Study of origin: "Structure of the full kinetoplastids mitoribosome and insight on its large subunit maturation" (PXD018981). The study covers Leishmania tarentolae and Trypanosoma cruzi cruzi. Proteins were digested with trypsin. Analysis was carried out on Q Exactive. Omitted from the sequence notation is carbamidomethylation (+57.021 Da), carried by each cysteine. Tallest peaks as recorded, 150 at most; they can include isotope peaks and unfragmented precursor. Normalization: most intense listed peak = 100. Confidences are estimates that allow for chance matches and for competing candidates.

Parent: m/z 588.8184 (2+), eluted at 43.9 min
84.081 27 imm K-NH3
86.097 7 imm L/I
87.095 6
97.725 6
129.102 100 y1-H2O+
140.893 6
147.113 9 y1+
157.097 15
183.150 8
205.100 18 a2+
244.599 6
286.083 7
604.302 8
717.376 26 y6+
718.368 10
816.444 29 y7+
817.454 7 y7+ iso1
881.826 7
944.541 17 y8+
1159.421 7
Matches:
  TMKVLEEQAK (confidence 99%)
Mods: none; Chemical formula: C50H89N13O17S; Calculated mass: 1175.6220 Da; Protein: Uncharacterized protein (LtaPh_2916800, A0A640KLS8); Observed mass: 1175.622 Da; Order not fixed by the main ion series: T1-M2, L5-A9